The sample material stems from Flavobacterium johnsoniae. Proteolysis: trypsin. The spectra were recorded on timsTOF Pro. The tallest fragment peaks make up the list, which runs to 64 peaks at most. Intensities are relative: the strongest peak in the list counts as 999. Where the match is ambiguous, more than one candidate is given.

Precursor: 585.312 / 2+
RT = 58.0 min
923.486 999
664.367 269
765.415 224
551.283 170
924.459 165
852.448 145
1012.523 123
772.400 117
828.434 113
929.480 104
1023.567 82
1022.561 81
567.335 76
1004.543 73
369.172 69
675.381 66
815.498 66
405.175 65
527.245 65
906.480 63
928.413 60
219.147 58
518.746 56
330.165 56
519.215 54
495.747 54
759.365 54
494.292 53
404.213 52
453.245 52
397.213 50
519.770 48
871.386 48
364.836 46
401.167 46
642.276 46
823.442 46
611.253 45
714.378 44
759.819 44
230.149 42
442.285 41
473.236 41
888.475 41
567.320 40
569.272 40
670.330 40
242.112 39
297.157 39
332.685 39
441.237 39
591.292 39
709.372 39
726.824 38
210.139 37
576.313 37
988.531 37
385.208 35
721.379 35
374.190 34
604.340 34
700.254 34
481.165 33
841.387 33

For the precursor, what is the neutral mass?
First m/z − 1.00728, then × 2: 1168.609 Da.

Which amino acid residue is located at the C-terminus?
Residue: lysine (K).

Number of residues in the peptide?
Its length is 10 residues.

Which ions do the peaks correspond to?
m/z 404.213: y3 +EQK
m/z 551.283: y4 +F
m/z 664.367: y5 +I
m/z 332.685: y5 2+
m/z 765.415: y6 +T
m/z 852.448: y7 +S
m/z 923.486: y8 +A
m/z 1022.561: y9 +V
m/z 453.245: y8-H2O 2+
m/z 1004.543: y9-H2O
m/z 219.147: a2
m/z 576.313: prec-H2O 2+
m/z 405.175: internal-FEQ
m/z 1023.567: y9 isotope

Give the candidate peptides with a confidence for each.
FVASTIFEQK (99%)

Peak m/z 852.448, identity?
m/z 852.448 = y7; the last 7 residues (STIFEQK), charge 1+.

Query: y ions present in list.
y3, y4, y5, y6, y7, y8 and y9.